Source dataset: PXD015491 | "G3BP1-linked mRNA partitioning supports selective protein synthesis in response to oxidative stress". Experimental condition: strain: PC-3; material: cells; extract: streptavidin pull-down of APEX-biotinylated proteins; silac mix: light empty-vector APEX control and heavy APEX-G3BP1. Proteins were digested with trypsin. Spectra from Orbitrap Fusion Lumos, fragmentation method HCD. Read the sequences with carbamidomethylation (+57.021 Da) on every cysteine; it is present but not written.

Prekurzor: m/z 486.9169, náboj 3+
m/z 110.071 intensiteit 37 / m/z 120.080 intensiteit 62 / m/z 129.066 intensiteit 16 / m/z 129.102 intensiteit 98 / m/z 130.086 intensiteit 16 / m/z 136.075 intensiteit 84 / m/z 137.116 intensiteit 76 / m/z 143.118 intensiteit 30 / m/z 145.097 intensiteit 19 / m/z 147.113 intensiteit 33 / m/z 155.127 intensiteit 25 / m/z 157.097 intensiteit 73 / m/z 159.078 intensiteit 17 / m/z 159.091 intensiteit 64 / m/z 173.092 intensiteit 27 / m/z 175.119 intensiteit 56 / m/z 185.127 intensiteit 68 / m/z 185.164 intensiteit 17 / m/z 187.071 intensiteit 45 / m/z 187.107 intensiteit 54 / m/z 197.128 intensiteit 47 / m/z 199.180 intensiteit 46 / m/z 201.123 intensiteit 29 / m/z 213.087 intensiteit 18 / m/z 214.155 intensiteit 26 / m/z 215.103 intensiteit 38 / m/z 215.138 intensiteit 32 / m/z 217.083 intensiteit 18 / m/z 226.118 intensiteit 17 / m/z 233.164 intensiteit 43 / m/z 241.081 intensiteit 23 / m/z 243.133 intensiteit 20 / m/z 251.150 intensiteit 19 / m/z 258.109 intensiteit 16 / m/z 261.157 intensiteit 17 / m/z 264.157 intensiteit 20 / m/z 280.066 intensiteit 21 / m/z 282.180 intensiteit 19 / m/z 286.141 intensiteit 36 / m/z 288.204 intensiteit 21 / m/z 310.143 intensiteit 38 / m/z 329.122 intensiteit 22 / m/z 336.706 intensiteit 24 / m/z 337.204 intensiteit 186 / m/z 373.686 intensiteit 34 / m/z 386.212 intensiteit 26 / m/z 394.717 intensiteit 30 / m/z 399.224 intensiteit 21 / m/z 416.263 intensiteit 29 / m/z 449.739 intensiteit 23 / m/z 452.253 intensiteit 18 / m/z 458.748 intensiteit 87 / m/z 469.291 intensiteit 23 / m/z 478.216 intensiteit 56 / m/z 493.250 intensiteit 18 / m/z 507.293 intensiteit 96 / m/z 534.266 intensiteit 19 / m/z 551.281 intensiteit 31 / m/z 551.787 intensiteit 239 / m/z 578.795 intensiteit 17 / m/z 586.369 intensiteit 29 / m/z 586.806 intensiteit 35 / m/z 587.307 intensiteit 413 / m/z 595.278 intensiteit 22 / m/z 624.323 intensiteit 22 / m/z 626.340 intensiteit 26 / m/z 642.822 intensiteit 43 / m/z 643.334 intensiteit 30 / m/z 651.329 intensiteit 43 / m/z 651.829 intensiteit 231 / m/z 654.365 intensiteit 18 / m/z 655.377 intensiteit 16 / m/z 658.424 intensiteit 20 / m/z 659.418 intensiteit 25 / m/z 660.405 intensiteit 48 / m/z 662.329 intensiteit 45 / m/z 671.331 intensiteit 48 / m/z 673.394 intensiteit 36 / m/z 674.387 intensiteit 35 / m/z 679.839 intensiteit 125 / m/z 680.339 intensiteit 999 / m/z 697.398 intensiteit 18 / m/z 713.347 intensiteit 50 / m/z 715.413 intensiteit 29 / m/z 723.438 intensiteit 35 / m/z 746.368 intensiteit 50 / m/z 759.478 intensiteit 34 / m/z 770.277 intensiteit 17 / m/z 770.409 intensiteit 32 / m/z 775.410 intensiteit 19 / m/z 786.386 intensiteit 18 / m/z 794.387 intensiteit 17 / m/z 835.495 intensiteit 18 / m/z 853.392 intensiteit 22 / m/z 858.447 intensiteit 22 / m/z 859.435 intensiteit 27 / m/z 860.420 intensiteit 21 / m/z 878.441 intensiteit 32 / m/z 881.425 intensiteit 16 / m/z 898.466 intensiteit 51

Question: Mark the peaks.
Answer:
mz,ion
185.127,y1
282.180,y2
507.293,y5
337.204,y6²⁺
394.717,y7²⁺
458.748,y8²⁺
551.787,y9²⁺
587.307,y10²⁺
651.829,y11²⁺
680.339,y12²⁺
157.097,b2
286.141,b3
449.739,y8-H2O²⁺
578.795,y10-NH3²⁺
642.822,y11-H2O²⁺
671.331,y12-H2O²⁺
129.102,a2
129.066,internal GA
159.078,internal GE-CO
187.071,internal GE
226.118,internal PGA
258.109,internal GEA
159.091,immonium W

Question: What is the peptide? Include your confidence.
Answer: VGEAWQDR[Label:13C(6)15N(4)]PGAPR[Label:13C(6)15N(4)]
Confidence in the match: 99%

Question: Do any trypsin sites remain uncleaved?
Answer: Zero.

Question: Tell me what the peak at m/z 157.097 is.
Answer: Peak m/z 157.097 -> b2: the first 2 residues (VG), charge 1+.

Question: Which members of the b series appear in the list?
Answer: b2 and b3.